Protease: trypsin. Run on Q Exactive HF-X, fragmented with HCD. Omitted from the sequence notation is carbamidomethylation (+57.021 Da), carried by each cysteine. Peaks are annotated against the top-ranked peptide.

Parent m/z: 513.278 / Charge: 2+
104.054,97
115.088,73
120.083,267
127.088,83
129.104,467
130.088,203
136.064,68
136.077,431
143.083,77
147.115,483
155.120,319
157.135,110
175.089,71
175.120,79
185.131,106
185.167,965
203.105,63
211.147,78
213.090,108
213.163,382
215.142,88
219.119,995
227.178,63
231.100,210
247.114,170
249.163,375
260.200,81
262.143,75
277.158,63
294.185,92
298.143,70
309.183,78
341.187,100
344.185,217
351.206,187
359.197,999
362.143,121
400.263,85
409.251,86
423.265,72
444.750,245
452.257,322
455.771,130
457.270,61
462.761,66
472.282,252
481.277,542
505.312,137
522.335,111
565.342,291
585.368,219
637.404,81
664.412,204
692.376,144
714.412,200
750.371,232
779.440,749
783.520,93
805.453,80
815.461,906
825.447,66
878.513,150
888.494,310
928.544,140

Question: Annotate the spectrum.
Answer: y1 +K (147.12), y2 +F (294.19), y3 +G (351.21), y4 +T (452.26), y5 +L (565.34), y6 +V (664.41), y7 +D (779.44), y8 +V (878.51), b2 +M(+15.99)V (247.11), b3 +D (362.14), y1-H2O (129.10), y1-NH3 (130.09), y2-NH3 (277.16), b3-CH4SO (298.14), a2 (219.12), prec-CH4SO 2+ (481.28), immonium M (104.05), immonium F (120.08)

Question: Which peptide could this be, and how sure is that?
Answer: M(+15.99)VDVLTGFK
Reliability: very high, 99%
Also possible: n/a

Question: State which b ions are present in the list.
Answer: b2 and b3.

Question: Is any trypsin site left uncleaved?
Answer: No site was missed.

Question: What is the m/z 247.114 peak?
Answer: mz=247.114; ion=b2; description=the first 2 residues (MV), charge 1+